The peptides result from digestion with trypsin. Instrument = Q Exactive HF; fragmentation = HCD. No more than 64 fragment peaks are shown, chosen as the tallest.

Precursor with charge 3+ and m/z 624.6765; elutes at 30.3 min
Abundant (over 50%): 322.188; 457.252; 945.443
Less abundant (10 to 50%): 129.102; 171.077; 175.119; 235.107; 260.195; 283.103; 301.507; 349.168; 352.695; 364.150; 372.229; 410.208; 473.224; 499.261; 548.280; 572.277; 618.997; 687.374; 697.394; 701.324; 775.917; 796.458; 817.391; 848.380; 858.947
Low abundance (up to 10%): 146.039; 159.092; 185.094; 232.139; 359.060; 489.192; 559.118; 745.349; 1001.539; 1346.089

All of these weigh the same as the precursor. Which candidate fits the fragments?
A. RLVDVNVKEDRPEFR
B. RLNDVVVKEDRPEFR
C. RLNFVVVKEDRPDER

Choice B, RLNDVVVKEDRPEFR.

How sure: 99%
Peak labels: y1 at 175.119, y2 at 322.188, y4 at 548.280, y5(2+) at 352.695, y6(2+) at 410.208, y11(2+) at 687.374, b4 at 499.261, b6 at 697.394, b7 at 796.458, b13(2+) at 775.917, precursor-NH3(3+) at 618.997